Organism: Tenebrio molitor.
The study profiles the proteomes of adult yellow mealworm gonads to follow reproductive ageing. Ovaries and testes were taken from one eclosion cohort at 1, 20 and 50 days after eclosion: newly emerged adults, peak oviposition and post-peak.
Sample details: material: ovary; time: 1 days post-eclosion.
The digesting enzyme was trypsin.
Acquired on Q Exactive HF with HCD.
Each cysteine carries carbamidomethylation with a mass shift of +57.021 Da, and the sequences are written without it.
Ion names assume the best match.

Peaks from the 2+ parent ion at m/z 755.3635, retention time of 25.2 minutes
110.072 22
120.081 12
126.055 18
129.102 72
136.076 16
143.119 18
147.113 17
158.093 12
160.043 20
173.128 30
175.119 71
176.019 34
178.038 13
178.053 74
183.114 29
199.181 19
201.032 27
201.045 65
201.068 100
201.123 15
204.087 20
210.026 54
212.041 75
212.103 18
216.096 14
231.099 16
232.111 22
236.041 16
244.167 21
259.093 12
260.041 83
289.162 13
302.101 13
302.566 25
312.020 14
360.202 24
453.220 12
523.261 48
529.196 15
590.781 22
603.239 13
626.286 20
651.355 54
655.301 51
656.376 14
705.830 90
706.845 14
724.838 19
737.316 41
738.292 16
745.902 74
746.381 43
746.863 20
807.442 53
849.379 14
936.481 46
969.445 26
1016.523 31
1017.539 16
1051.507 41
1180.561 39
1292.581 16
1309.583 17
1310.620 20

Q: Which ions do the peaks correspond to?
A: 136.076: immonium Y, 158.093: y1-NH3, 173.128: a2, 175.119: y1, 183.114: b2-H2O, 201.123: b2, 289.162: y2, 360.202: y3, 523.261: y4, 590.781: y10++, 651.355: y5, 655.301: y11++, 705.830: y12++, 746.863: p-NH3++, 807.442: y7, 936.481: y8, 969.445: b9-H2O, 1051.507: y9, 1180.561: y10, 1292.581: y11-NH3, 1309.583: y11

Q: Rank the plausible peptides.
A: VTEEDEGVKYANR
Match confidence: 99%

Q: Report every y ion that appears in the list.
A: y1, y2, y3, y4, y5, y7, y8, y9, y10, y11 and y12.

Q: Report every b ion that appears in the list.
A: b2.

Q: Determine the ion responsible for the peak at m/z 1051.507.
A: The identity of the m/z 1051.507 peak is y9: the last 9 residues (DEGVKYANR), charge 1+.